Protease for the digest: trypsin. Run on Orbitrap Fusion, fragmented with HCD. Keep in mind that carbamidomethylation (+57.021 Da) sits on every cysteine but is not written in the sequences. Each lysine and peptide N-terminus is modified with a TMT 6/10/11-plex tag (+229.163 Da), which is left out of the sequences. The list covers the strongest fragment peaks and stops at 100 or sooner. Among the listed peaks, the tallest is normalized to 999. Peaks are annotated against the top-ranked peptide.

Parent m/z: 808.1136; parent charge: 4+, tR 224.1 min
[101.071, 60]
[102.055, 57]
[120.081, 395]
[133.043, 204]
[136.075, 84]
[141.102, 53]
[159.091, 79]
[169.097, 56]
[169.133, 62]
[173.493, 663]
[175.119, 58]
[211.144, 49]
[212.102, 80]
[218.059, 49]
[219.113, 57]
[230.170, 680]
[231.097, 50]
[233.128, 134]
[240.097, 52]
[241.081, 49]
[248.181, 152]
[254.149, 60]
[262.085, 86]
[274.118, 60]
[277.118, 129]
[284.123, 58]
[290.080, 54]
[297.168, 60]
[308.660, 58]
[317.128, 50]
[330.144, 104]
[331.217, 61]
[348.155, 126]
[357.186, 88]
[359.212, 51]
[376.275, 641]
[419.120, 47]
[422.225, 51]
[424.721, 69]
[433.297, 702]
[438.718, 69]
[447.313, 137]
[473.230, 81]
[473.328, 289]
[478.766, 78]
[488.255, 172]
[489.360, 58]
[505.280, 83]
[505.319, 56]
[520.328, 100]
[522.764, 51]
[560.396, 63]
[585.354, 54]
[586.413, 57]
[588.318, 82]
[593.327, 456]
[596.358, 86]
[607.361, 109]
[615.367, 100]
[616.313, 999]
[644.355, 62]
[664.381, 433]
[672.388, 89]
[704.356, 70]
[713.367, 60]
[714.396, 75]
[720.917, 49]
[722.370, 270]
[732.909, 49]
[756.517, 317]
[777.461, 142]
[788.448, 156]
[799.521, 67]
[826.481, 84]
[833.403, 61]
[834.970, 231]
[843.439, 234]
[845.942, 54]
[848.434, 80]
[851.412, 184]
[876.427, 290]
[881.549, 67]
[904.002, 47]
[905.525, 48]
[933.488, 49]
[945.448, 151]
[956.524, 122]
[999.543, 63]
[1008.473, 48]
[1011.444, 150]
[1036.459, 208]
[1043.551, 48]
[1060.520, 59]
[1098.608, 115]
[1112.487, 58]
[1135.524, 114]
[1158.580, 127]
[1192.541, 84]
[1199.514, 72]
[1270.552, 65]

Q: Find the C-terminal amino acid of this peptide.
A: Lysine, K.

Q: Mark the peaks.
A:
y1 +K	376.275
y2 +G	433.297
y3 +C	593.327
y3^2	297.168
y4 +E	722.370
y5 +E	851.412
y6 +C	1011.444
y7 +T	1112.487
y8 +S	1199.514
y9 +A	1270.552
b1 +E	359.212
b2 +E	488.255
b3 +Q	616.313
b4 +P	713.367
b5 +Y	876.427
b6 +C	1036.459
b7 +V	1135.524
b8 +G	1192.541
y4-18	704.356
y5-18	833.403
a1	331.217
a3	588.318
a5	848.434
CVG internal	317.128
FEA-18 internal	330.144
FEA internal	348.155
CEE internal	419.120
imm(Q)	101.071
imm(E)	102.055
imm(F)	120.081
imm(C(cam))	133.043
imm(Y)	136.075
intact tag	230.170

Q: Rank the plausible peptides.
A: EEQPYCVGCFEALFASTCEECGK (secure, 99%)